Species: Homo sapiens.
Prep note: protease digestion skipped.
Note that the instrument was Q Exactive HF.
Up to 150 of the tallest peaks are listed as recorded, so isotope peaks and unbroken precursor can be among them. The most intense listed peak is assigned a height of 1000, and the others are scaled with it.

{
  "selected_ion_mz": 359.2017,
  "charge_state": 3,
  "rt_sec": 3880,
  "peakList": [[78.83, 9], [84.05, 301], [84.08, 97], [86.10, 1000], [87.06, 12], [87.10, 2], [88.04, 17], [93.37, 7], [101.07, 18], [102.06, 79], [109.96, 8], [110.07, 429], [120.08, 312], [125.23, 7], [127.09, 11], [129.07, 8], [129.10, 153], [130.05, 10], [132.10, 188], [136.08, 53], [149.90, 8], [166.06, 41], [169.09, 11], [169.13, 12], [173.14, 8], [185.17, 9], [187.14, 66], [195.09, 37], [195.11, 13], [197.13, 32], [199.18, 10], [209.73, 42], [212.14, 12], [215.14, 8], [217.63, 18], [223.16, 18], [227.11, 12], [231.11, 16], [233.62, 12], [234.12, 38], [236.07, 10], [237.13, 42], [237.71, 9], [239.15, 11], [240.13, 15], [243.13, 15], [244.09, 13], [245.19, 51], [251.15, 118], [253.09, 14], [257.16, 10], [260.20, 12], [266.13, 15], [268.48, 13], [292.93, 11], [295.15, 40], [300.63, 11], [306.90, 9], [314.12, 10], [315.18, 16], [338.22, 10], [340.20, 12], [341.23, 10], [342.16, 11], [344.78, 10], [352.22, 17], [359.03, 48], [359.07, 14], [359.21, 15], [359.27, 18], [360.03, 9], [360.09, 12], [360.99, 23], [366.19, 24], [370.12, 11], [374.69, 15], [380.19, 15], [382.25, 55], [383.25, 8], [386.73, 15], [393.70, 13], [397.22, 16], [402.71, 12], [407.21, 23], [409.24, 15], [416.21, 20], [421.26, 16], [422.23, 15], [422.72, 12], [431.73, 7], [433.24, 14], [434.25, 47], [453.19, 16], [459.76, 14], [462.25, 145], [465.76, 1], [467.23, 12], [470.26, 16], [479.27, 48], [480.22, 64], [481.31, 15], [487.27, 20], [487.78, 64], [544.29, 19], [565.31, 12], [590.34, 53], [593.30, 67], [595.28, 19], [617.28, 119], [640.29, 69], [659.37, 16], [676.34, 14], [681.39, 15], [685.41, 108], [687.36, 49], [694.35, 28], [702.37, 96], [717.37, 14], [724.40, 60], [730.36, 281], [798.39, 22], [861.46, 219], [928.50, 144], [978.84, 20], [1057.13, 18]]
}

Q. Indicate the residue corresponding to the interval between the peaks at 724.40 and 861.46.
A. Between the peaks lies a gap of 137.06, matching histidine (H), for which the residue mass is 137.06.

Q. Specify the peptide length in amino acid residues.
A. Its length is 9 residues.

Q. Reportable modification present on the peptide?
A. Modifications to report: none.

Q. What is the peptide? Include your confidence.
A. TLHDQVHLL 99%

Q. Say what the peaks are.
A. immonium Q-NH3 (84.05); immonium L/I (86.10); immonium L/I iso1 (87.10); immonium D (88.04); immonium Q (101.07); immonium H (110.07); y1 (132.10); a2 (187.14); b2-H2O (197.13); b2 (215.14); internal LH-CO (223.16); internal VH (237.13); internal DQ (244.09); y2 (245.19); internal LH (251.15); internal HD (253.09); y3 (382.25); y3 iso1 (383.25); b7-H2O^2+ (407.21); b7^2+ (416.21); y7-H2O^2+ (422.23); y7-NH3^2+ (422.72); b4 (467.23); internal HDQV (480.22); y4 (481.31); y8^2+ (487.78); b5 (595.28); b6-H2O (676.34); b6 (694.35); y6 (724.40); y7 (861.46)

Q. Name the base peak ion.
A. Assignment for m/z 86.10: immonium L/I, i.e. the immonium ion of leucine or isoleucine.

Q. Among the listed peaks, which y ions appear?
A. y1, y2, y3, y4, y6, y7 and y8.

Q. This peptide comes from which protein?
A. Estrogen receptor (ESR1, P03372), residues 371 to 379.

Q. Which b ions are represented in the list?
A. b2, b4, b5, b6 and b7.